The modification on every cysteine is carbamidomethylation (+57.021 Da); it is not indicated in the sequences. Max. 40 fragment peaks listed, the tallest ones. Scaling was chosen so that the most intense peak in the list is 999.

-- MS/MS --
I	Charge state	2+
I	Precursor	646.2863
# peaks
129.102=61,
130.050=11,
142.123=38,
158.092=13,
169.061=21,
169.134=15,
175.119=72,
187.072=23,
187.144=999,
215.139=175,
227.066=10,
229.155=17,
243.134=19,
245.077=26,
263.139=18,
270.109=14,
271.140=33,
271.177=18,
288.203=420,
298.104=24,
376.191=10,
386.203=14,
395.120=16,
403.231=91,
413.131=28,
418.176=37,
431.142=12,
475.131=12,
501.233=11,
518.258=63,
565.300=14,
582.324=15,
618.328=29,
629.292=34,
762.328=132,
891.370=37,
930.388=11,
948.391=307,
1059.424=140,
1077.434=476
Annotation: 158.092 y1-NH3, 169.061 int. EG-H2O, 175.119 y1, 187.072 int. EG, 187.144 a2, 215.139 b2, 227.066 int. ED-H2O, 243.134 int. IE, 245.077 int. ED, 271.177 y2-NH3, 288.203 y2, 386.203 y3-NH3, 403.231 y3, 431.142 int. EGED, 475.131 int. DEDD, 501.233 y4-NH3, 518.258 y4, 629.292 y5-H2O, 762.328 y6, 891.370 y7, 930.388 y8-H2O, 948.391 y8, 1059.424 y9-H2O, 1077.434 y9
Rank 1: TIEGEDEDDLR
Conf.: 99%
Mods: none
Precursor error: +0.4 ppm
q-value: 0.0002
Source protein: Alpha-soluble NSF attachment protein (snap-1, Q18921)
Location: 285-295
Species: Caenorhabditis elegans
Observed mass: 1290.558 Da
Cleavage: one end was not made by the enzyme
Order not shown by the fragments: T1-I2, D6-E7

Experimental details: The sample originates from Caenorhabditis elegans. Recorded for this sample: strain: syp-4::ha(ie29); gfp::cosa-1(meIs8); genotype: HA-tagged SYP-4, GFP-tagged COSA-1; material: meiotic nuclei from germline; time: young adult (48 hours after L1); medium: peptone-enriched nematode growth medium with E. coli OP50; treatment: bait: anti-HA antibody (SYP-4::HA); extract: anti-HA immunoprecipitation, in-gel digestion. Peptides were generated by digestion with chymotrypsin.